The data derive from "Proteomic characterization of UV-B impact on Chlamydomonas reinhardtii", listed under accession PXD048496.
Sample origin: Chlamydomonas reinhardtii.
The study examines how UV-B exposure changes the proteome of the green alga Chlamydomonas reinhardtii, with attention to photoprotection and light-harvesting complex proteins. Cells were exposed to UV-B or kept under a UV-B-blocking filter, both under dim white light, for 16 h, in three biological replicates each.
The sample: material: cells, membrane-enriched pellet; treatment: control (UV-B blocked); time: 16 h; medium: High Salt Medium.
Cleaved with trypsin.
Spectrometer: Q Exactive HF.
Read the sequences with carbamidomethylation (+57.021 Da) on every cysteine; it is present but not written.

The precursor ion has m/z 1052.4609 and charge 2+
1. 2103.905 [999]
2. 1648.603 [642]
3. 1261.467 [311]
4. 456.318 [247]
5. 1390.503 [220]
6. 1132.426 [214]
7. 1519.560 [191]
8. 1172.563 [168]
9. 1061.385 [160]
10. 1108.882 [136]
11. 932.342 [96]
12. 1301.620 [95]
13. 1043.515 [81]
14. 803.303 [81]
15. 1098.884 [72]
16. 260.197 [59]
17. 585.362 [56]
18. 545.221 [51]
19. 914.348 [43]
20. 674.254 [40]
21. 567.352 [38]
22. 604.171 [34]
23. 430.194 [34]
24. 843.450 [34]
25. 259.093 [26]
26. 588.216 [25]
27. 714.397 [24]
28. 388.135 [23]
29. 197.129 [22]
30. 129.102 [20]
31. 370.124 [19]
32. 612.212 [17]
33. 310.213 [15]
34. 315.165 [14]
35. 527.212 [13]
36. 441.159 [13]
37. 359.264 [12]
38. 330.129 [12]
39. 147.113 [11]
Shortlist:
  KADDDEEEEAEEEEPVIK, probability 99%
Formula: C86H134N20O41
Mass error: +2.7 ppm
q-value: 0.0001
Protein match: RRM domain-containing protein (CHLRE_06g275100v5, A0A2K3DNK6)
Location: 206-223
Neutral mass: 2102.907 Da
Order not shown by the fragments: K1-D3
Fragment matches: y(1)-H2O (129.10), y(1) (147.11), int. PV (197.13), int. EE (259.09), y(2) (260.20), int. PVI (310.21), b(3) (315.17), int. EEA (330.13), y(3) (359.26), int. EEE-H2O (370.12), int. EEE (388.14), b(4) (430.19), y(4) (456.32), b(5)-H2O (527.21), b(5) (545.22), y(5)-H2O (567.35), y(5) (585.36), b(6) (674.25), y(6) (714.40), b(7) (803.30), y(7) (843.45), b(8)-H2O (914.35), b(8) (932.34), y(9) (1043.52), b(9) (1061.39), b(10) (1132.43), y(10) (1172.56), b(11) (1261.47), y(11) (1301.62), b(12) (1390.50), b(13) (1519.56), b(14) (1648.60), precursor (2103.91)